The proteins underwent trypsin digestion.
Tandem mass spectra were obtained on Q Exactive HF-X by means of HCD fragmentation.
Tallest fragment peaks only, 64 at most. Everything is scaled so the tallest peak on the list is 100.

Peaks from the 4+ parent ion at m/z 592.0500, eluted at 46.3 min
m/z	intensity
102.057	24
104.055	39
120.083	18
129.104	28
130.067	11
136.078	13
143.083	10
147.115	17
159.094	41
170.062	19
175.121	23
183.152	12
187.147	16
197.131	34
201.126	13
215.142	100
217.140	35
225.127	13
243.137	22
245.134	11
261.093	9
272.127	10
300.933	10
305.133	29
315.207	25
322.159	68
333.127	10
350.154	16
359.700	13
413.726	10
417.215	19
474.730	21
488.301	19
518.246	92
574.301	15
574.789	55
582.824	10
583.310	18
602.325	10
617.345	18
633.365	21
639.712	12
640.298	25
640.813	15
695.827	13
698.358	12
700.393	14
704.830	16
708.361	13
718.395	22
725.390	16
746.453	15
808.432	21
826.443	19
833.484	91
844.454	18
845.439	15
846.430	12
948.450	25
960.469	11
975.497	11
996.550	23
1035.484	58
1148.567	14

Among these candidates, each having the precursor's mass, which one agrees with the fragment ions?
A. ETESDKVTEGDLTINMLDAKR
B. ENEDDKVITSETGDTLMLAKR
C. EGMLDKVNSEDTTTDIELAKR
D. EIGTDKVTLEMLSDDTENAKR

Choice D, EIGTDKVTLEMLSDDTENAKR.

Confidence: near certain, 99%
Assigned peaks:
ion	m/z
y1 +R	175.121
y4 +NAK	488.301
y5 +E	617.345
y6 +T	718.395
y6++	359.700
y7++ +D	417.215
y8 +D	948.450
y8++	474.730
y9 +S	1035.484
y9++	518.246
y10 +L	1148.567
y10++	574.789
y12++ +EM	704.830
y19+++	708.361
b2 +EI	243.137
b8	844.454
y12-H2O++	695.827
b2-H2O	225.127
b7-H2O	725.390
b8-H2O	826.443
b8-H2O++	413.726
a1	102.057
a2	215.142
internal-VT	201.126
internal-ML-CO	217.140
internal-ML	245.134
internal-EM	261.093
imm(M)	104.055